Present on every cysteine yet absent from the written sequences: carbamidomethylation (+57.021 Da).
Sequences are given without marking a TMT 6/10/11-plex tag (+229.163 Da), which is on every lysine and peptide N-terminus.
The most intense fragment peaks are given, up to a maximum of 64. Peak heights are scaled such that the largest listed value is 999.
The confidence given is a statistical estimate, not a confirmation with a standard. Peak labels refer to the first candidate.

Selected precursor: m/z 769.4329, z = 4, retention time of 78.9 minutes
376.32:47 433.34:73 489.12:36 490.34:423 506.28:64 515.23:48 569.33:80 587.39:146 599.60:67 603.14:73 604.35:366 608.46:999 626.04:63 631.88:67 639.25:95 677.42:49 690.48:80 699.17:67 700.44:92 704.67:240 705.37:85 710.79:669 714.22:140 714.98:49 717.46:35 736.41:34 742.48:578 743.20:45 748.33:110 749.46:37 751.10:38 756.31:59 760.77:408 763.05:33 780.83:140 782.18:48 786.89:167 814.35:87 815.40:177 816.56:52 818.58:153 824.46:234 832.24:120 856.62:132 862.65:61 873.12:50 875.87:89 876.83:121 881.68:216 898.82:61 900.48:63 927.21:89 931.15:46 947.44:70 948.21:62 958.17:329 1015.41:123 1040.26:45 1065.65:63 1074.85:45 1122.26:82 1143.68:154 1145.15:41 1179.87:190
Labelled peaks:
y1 376.32
y2 433.34
y3 490.34
y4 604.35
y5 717.46
y6 832.24
y13++ 824.46
b2 506.28
b4 690.48
b7++ 608.46
b10++ 763.05
b12++ 876.83
b13++ 958.17
b14++ 1015.41
b15++ 1065.65
b16++ 1122.26
b17++ 1179.87
y4-NH3 587.39
y5-NH3 700.44
y6-H2O 814.35
y9-NH3 1143.68
y6-NH3 or y13-H2O++ 815.40
Best hit: YLPSPAKPDPNLYNTLDLNGGK, probability 99%
Chemical formula: C132[13C]12H227N30[15N]3O40
Precursor error: -1.0 ppm
Intensity explained: 46%
Bond coverage: 15 of 21
From protein: Band 3 anion transport protein (Slc4a1, P04919)
Species: Mus musculus

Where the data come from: The study's record names Homo sapiens and Mus musculus. Digestion of the proteins employed trypsin. Fragment ions were generated by CID. Fragments were measured at unit resolution, so match them within 0.5 m/z.